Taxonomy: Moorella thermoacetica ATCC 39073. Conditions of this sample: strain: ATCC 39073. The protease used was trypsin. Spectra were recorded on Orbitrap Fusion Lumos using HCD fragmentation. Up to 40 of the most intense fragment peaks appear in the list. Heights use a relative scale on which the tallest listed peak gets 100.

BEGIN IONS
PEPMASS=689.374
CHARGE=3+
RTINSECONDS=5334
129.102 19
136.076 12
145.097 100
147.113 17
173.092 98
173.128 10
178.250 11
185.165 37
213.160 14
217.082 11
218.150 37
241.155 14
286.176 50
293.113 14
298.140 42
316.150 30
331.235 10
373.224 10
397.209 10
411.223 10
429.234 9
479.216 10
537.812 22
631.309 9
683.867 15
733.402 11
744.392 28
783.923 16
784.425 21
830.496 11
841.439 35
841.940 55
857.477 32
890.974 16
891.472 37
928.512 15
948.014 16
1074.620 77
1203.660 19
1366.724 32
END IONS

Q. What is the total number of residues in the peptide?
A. 18 residues.

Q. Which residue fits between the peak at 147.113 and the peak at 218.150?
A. Observed 71.037, residue mass 71.037, matched to alanine (A).

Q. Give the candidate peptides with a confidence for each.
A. TALVDTVYEPFKEELIAK (firm, 99%)

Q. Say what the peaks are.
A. 147.113 = y1 | 218.150 = y2 | 331.235 = y3 | 830.496 = y7 | 1074.620 = y9 | 537.812 = y9 2+ | 1203.660 = y10 | 1366.724 = y11 | 683.867 = y11 2+ | 733.402 = y12 2+ | 783.923 = y13 2+ | 841.439 = y14 2+ | 890.974 = y15 2+ | 173.092 = b2 | 286.176 = b3 | 129.102 = y1-H2O | 145.097 = a2 | 185.165 = int. LV-CO | 213.160 = int. LV | 217.082 = int. DT | 293.113 = int. YE | 298.140 = int. VDT-H2O | 316.150 = int. VDT | 373.224 = int. PFK | 429.234 = int. LVDT | 479.216 = int. DTVY | 631.309 = int. PFKEE | 744.392 = int. PFKEEL | 136.076 = imm(Y) | 784.425 = y13 2+ isotope | 841.940 = y14 2+ isotope

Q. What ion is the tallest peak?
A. m/z: 145.097 | Ion: a2 | Description: the first 2 residues (TA), charge 1+, minus CO

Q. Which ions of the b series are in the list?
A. b2 and b3.

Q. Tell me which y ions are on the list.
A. y1, y2, y3, y7, y9, y10, y11, y12, y13, y14 and y15.

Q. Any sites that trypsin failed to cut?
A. Total missed: 1 (after K12).